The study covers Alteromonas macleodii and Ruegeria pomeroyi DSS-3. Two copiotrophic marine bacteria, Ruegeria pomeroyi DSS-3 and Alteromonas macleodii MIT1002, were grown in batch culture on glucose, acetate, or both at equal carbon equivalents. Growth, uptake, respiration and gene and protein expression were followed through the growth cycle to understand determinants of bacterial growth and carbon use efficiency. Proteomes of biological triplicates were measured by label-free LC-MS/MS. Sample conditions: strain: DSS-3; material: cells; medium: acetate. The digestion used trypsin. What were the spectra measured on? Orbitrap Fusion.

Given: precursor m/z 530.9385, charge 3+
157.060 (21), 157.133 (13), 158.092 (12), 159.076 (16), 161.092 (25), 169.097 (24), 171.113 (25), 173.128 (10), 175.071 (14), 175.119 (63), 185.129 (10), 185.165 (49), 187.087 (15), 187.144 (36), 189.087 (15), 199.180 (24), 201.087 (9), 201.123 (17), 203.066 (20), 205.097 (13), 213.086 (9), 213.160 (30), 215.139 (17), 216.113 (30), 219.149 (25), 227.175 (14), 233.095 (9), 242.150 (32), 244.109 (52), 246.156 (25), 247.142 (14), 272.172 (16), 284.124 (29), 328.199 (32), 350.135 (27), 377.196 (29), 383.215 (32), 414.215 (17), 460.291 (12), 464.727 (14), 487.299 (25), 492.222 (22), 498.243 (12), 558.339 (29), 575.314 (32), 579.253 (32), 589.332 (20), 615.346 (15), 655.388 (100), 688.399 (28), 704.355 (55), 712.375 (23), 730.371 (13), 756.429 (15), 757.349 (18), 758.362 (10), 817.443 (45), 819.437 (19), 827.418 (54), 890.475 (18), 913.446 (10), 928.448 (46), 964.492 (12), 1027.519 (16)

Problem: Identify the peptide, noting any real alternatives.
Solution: SAMTLAEMTPALQAR (99%)

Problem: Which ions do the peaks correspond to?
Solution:
158.092,y1-NH3
159.076,b2
175.119,y1
246.156,y2
328.199,y6++
487.299,y4
558.339,y5
655.388,y6
756.429,y7

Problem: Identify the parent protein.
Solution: Peptidase M23 domain-containing protein (SPO3811, Q5LLW0, Ruegeria pomeroyi), residues 125 to 139.

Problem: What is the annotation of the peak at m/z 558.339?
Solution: m/z 558.339 is labelled y5, which refers to the last 5 residues (ALQAR), charge 1+.

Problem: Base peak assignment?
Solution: Peak at m/z 655.388, assigned y6: the last 6 residues (PALQAR), charge 1+.